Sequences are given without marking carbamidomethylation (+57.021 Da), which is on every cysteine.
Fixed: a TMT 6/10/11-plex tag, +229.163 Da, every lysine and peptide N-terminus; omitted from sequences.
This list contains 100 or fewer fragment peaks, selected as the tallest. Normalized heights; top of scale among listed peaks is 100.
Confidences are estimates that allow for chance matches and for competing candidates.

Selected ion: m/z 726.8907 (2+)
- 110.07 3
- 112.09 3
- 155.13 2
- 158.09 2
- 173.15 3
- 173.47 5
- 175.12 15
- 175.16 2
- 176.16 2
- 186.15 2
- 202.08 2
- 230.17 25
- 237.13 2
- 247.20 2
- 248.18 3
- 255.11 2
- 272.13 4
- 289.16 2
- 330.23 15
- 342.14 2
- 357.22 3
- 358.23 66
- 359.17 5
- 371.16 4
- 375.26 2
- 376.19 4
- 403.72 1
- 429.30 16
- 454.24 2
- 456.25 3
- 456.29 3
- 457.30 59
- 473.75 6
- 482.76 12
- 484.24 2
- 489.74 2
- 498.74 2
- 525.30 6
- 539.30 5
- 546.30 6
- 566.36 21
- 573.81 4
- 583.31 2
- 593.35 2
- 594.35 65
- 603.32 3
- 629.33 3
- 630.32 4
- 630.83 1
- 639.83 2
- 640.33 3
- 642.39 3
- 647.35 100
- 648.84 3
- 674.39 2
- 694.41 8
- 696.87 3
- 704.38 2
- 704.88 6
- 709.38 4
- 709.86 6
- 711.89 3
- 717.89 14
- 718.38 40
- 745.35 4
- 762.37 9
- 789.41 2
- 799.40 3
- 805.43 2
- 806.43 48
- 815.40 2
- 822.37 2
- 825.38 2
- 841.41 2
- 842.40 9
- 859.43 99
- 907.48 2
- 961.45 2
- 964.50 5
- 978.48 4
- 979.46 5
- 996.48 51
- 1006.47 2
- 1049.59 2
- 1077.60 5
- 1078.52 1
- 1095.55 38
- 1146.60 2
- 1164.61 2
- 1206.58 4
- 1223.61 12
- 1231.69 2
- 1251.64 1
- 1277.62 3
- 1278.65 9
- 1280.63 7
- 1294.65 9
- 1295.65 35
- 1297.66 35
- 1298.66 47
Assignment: QVHPDTGISNR (prob. 99%)
Mods: only the fixed ones; Molecular formula: C58[13C]4H102N19[15N]O20; Theoretical neutral mass: 1451.7684 Da; Intensity explained: 75%; Bonds covered: 10 of 10; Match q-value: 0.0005; Protein: Histone H2B (CTHT_0048210, G0SAY2); Position in protein: 61-71; Measured neutral mass: 1451.767 Da
What each peak is: y6 (647.35), y8 (859.43), b1 (358.23), b3 (594.35), b2 (457.30), y9 (996.48), b5 (806.43), p-NH3++ (718.38), y10 (1095.55), cleaved tag (230.17), a3 (566.36), a2 (429.30), a1 (330.23), y1 (175.12), p-H2O++ (717.89), b7++ (482.76), y8-NH3 (842.40), y7 (762.37), y5 (546.30), b7-H2O++ (473.75), y3-NH3 (359.17), b8++ (539.30), b7 (964.50), y9-NH3 (979.46), b8 (1077.60), y9-H2O (978.48), y6-NH3 (630.32), y2-NH3 (272.13), y3 (376.19), b9-H2O++ (573.81), y7-NH3 (745.35), internal PDTG (371.16), imm. H (110.07), y6-H2O (629.33), imm. R-NH3 (112.09), b10++ isotope (640.33), a8 (1049.59), y2 (289.16), y9-H2O++ (489.74), y9++ (498.74), internal PDTGI (484.24), y8-H2O (841.41), internal VH (237.13), b10++ (639.83), b6++ (454.24), b6 (907.48), b9-H2O (1146.60), y1-NH3 (158.09), b9 (1164.61), b5-NH3 (789.41), b4-NH3 (674.39), internal SN (202.08), y10-NH3 (1078.52), b5++ (403.72), b10-H2O++ (630.83)

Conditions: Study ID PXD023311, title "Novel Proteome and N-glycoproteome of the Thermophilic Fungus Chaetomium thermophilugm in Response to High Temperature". The sample was sourced from Thermochaetoides thermophila. Conditions of this sample: strain: CGMCC 3.17990; material: mycelium; medium: CCM medium; time: 3 days growth; temperature: 30, 50 and 55 °C mixed in one TMT set; fraction: 16. Enzyme used for proteolysis: trypsin. The fragmentation method was HCD, and the measurements were made on Q Exactive Plus.